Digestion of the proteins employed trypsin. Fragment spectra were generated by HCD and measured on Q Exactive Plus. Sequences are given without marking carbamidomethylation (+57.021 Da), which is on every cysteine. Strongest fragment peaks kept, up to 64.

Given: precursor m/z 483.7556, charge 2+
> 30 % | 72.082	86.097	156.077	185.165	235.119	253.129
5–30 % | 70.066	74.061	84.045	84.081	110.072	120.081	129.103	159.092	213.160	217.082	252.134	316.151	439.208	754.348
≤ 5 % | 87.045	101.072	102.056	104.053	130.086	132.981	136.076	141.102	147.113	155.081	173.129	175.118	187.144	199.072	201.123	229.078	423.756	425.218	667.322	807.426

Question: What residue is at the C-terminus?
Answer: Histidine, symbol H.

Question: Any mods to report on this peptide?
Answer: No, none.

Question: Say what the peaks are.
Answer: y1 (156.077), y2 (253.129), y3 (439.208), y5 (667.322), y6 (754.348), b2 (213.160), y2-H2O (235.119), y7-H2O 2+ (425.218), a2 (185.165), internal LS-CO (173.129), internal SE-H2O (199.072), internal LS (201.123), internal SE (217.082), internal SEV (316.151), immonium P (70.066), immonium V (72.082), immonium E-H2O (84.045), immonium L/I (86.097), immonium E (102.056), immonium H (110.072), immonium W (159.092)

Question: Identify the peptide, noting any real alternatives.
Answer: VLSEVWPH (high)

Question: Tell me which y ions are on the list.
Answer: y1, y2, y3, y5 and y6.

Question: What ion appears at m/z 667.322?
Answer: The ion at m/z 667.322 is y5, corresponding to the last 5 residues (EVWPH), charge 1+.

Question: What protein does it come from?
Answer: Uncharacterized protein (CCNA_02100, A0A0H3CB36), residues 152 to 159.

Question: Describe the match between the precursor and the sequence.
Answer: Calculation gives m/z 483.7558, hence an error of -0.4 ppm.